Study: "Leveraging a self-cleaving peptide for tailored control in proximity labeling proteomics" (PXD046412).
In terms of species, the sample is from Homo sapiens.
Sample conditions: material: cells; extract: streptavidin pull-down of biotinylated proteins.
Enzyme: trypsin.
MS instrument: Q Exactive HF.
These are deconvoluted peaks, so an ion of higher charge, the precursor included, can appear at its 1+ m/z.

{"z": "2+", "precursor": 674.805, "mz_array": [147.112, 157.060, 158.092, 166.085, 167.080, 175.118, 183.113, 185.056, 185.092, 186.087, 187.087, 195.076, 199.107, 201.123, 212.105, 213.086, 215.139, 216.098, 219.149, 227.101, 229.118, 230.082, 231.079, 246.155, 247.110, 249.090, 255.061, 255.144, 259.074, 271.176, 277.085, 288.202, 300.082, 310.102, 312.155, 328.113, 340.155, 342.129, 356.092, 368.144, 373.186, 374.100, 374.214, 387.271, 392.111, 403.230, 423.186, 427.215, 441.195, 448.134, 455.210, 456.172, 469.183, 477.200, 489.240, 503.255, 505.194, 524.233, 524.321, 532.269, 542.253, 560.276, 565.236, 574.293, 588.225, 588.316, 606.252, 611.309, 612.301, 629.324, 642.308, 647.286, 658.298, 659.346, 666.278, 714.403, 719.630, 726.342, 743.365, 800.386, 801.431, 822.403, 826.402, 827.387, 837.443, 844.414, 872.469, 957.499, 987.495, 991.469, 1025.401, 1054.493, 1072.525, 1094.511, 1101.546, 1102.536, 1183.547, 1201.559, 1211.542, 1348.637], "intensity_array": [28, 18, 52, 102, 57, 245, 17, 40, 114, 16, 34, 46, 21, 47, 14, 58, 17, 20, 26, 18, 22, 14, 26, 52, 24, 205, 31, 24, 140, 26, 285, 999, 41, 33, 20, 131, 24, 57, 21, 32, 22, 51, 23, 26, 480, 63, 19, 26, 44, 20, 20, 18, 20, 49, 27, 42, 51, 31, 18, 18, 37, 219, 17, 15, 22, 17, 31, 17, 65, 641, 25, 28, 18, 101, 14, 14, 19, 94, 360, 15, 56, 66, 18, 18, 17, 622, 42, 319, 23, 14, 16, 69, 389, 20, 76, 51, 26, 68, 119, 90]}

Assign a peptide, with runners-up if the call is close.
M(ox)EDLTNPEDIR
Probability correct: 99%

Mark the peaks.
- 158.092: y1-17
- 175.118: y1
- 199.107: int(PE-28)
- 201.123: int(DL-28)
- 213.086: b2-64
- 215.139: int(LT)
- 216.098: int(TN)
- 227.101: int(PE)
- 229.118: int(DL)
- 249.090: a2
- 259.074: b2-18
- 271.176: y2-17
- 277.085: b2
- 288.202: y2
- 328.113: b3-64
- 342.129: int(PED)
- 374.100: b3-18
- 392.111: b3
- 403.230: y3
- 441.195: b4-64
- 455.210: int(PEDI)
- 456.172: int(NPED)
- 477.200: a4
- 505.194: b4
- 532.269: y4
- 611.309: y5-18
- 612.301: y5-17
- 629.324: y5
- 726.342: y6-17
- 743.365: y6
- 826.402: y7-18
- 827.387: y7-17
- 844.414: y7
- 957.499: y8
- 1072.525: y9
- 1183.547: y10-18
- 1201.559: y10

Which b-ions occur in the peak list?
b2, b3 and b4.

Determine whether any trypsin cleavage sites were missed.
There are none.